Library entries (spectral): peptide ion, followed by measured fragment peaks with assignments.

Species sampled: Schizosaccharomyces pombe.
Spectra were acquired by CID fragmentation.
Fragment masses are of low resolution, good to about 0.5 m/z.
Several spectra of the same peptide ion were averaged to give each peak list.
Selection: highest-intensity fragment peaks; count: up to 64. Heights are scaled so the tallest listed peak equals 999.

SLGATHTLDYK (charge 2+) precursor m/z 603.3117
216.10/34
244.30/83
247.20/34
258.20/31 = b3
275.30/33
292.10/77 = y2-18
293.20/31
310.20/607 = y2
311.20/67
313.10/87
314.10/38
331.10/183
332.20/58
402.30/53
413.20/60
425.30/47 = y3
429.20/93
471.30/46
474.50/40
488.50/47
490.40/32
494.40/104 = y9-18^2
503.40/326 = y9^2
513.10/54
516.40/43
538.10/32 = y4
549.20/45 = b6-18
550.30/62
558.30/64
559.40/70
567.10/75 = b6
568.20/62
571.20/45
572.40/36
576.40/37
577.00/52
579.50/31
581.60/30
584.30/139
585.10/312
586.10/72
594.10/418 = prec-18^2
639.40/65
647.20/34
668.30/40 = b7
678.40/42
696.30/107
697.20/34
776.40/129 = y6
777.40/56 = y6 isotope
778.40/37
781.30/47 = b8
843.10/29
859.40/32 = y7-18
877.20/142 = y7
878.40/199 = b9-18
879.50/63 = b9-18 isotope
896.30/999 = b9
897.40/329 = b9 isotope
987.60/32
1005.40/165 = y9
1006.50/60 = y9 isotope
1059.40/64 = b10
1060.50/32 = b10 isotope
Posterior probability: 0.99

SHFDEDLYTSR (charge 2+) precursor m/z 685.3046
195.20/14
207.20/21 = b2-18
208.20/28
225.10/319 = b2
226.10/19
262.20/19 = y2
308.20/18
336.20/25
354.20/75 = b3-18
363.30/73 = y3
372.20/204 = b3
373.30/24 = b3 isotope
466.40/15
487.20/77 = b4
526.30/105 = y4
527.40/20 = y4 isotope
579.30/36
616.10/101 = b5
617.10/15 = b5 isotope
619.90/18
621.20/16
627.80/127
632.60/20
639.40/200 = y5
640.60/44 = y5 isotope
641.60/128 = y10^2
642.40/84
644.30/20
649.50/15
650.30/14
652.80/30
654.10/21
656.40/26
657.10/29
659.00/419
659.50/94
662.30/16
663.70/15
666.20/81
667.20/248
668.00/250
670.10/16
675.30/174
676.60/121 = prec-18^2
677.40/17
713.10/22 = b6-18
731.20/129 = b6
732.20/28 = b6 isotope
754.40/74 = y6
755.50/35 = y6 isotope
844.20/107 = b7
845.20/21 = b7 isotope
883.30/96 = y7
884.50/44
998.40/385 = y8
999.40/124 = y8 isotope
1007.30/89 = b8
1008.10/30
1108.40/25 = b9
1109.30/25
1127.30/27
1128.30/16
1145.40/999 = y9
1146.40/452 = y9 isotope
Posterior probability: 0.99

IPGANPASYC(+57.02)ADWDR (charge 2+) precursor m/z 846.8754
339.60/41
340.20/94
408.20/54
420.20/36
425.20/37 = a5
436.30/81 = b5-17
453.30/139 = b5
454.30/43 = b5 isotope
476.30/307 = y3
477.20/52 = y3 isotope
491.20/48
586.40/35
591.30/63 = y4
611.90/43
620.90/117 = y10^2
662.40/72 = y5
677.80/40 = y11^2
680.30/40 = a8
740.40/38
741.70/39 = y13^2
758.60/37
772.60/96
781.50/90 = y14-18^2
782.40/48
790.50/999 = y14^2
791.40/72
801.60/49
806.40/42
811.50/57
814.30/48
815.70/50
816.20/43
822.30/171 = y6
823.30/65 = y6 isotope
824.50/65
824.90/48
826.20/37
828.80/172
829.40/152
830.30/46
837.90/90 = prec-18^2
871.30/38 = b9
985.30/210 = y7
986.40/75 = y7 isotope
1066.40/52
1072.30/252 = y8
1073.40/110 = y8 isotope
1104.50/70
1143.40/84 = y9
1217.50/246 = b12
1218.50/98 = b12 isotope
1222.50/35 = y10-18
1223.40/42 = y10-17
1240.40/976 = y10
1241.40/433 = y10 isotope
1242.40/172
1354.50/193 = y11
1355.50/97 = y11 isotope
1405.40/44
1425.60/39 = y12
1482.60/90 = y13
1483.60/62 = y13 isotope
1518.60/86 = b14
1519.40/66 = b14 isotope
Posterior probability: 0.99

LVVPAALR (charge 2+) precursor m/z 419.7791
127.10/24
149.00/34
167.10/16
185.20/110 = a2
213.10/285 = b2
237.20/15
254.10/30
264.20/59
267.20/93
274.40/21
275.10/46
293.20/42
301.00/31
304.10/16
312.20/269 = b3
313.70/249 = y6^2
319.20/23
329.20/17
345.10/28
346.10/15
359.30/19
367.00/13
374.20/15
375.50/18
376.40/13
378.90/15
383.30/30
384.20/26
385.20/17
388.50/14
391.00/15
392.10/44
393.10/29
397.40/25
398.60/54
399.10/36
401.20/97
402.10/69
403.30/24
404.50/53
406.50/27
407.80/46
409.40/53 = b4
410.50/109
411.30/57
413.10/74
414.50/16
430.40/14
472.30/26
493.10/30
493.60/19
497.10/13
498.50/16
504.60/13
509.10/18
515.60/16
521.30/18
522.70/18
527.30/999 = y5
528.40/46 = y5 isotope
541.40/15
542.80/17
626.40/642 = y6
627.40/34 = y6 isotope
Posterior probability: 0.95